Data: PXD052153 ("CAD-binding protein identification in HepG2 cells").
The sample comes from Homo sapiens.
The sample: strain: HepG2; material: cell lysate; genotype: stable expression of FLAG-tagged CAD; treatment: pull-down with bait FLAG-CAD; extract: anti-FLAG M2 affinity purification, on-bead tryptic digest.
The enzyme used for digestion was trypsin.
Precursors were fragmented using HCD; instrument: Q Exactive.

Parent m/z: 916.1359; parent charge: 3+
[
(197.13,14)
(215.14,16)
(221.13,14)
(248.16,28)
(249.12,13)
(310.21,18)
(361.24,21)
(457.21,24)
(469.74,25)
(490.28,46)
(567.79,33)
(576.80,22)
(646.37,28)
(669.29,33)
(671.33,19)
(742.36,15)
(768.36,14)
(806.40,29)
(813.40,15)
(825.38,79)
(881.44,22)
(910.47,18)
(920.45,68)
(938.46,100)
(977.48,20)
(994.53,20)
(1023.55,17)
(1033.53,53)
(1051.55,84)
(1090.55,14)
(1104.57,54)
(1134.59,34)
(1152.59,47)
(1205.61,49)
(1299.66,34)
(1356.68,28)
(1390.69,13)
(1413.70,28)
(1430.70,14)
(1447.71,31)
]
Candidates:
1. (cam)-NERPDGVLLTFGGQTALNC(cam)GVELTK	40%
2. NE(cam)RPDGVLLTFGGQTALNC(cam)GVELTK	30%
3. other	30%
The site of the modification is ambiguous.
What each peak is for the leading candidate:
- internal-LT-H2O, 197.13
- internal-LT, 215.14
- internal-TF-CO, 221.13
- y2, 248.16
- internal-TF, 249.12
- y3, 361.24
- b3, 457.21
- b8++, 469.74
- y4, 490.28
- b10-H2O++, 567.79
- b10++, 576.80
- y6, 646.37
- b5, 669.29
- y7, 806.40
- b7, 825.38
- a8, 910.47
- y8, 920.45
- b8, 938.46
- a9, 1023.55
- y9, 1033.53
- b9, 1051.55
- y10, 1104.57
- b10-H2O, 1134.59
- b10, 1152.59
- y11, 1205.61
- b11, 1299.66
- b12, 1356.68
- y13, 1390.69
- b13, 1413.70
- y14-NH3, 1430.70
- y14, 1447.71